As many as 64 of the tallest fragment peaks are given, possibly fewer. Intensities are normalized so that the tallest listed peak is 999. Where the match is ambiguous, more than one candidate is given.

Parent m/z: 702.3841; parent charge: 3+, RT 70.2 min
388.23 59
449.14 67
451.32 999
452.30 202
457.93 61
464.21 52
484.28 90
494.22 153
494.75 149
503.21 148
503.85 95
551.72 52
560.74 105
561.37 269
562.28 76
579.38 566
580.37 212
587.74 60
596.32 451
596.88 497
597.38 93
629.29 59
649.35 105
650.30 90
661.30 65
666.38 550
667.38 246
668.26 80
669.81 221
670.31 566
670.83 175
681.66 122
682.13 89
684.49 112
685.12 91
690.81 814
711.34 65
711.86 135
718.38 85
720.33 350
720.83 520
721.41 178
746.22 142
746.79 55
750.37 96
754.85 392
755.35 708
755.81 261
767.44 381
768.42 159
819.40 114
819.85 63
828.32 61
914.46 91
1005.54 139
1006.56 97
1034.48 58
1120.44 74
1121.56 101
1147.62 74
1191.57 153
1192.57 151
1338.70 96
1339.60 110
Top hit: (tmtpro)-LNGESTVDAFTSQK(tmtpro)
Confidence in the match: 0.99
Modifications: a TMTpro tag on the N-terminus and a TMTpro tag on K14
Chemical formula: C79[13C]14H151N19[15N]4O31
Calculated mass: 2104.1297 Da
Mass error: +0.3 ppm
Bond coverage: 8 of 13
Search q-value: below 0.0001
Species: Streptomyces formicae
Observed mass: 2104.130 Da
Residues the ladder does not order: L1-E4, S5-V7
Interpreted peaks:
- 451.32: y1 +K(tmtpro)
- 579.38: y2 +Q
- 666.38: y3 +S
- 767.44: y4 +T
- 914.46: y5 +F
- 457.93: y5^2
- 718.38: b4
- 1005.54: b7 +STV
- 503.21: b7^2
- 1120.44: b8 +D
- 560.74: b8^2
- 1191.57: b9 +A
- 596.32: b9^2
- 1338.70: b10 +F
- 670.31: b10^2
- 720.83: b11^2 +T
- 649.35: y3-NH3
- 494.22: b7-H2O^2
- 551.72: b8-H2O^2
- 711.34: b11-H2O^2
- 754.85: b12-H2O^2
- 561.37: a3 or y2-H2O
- 452.30: y1 iso1
- 580.37: y2 iso1
- 667.38: y3 iso1
- 768.42: y4 iso1
- 1006.56: b7 iso1

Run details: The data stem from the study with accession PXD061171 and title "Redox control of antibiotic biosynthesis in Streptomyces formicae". Sample species: Streptomyces formicae. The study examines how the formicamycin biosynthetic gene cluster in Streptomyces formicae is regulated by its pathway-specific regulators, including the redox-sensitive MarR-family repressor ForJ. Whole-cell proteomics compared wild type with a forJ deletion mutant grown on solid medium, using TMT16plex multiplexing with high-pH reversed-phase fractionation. The sample: material: whole-cell biomass; medium: SFM agar; time: 5 days growth. Enzyme used for proteolysis: trypsin. Instrument: Orbitrap Eclipse (fragmentation by CID). The fragment scans are low resolution (about ±0.5 m/z).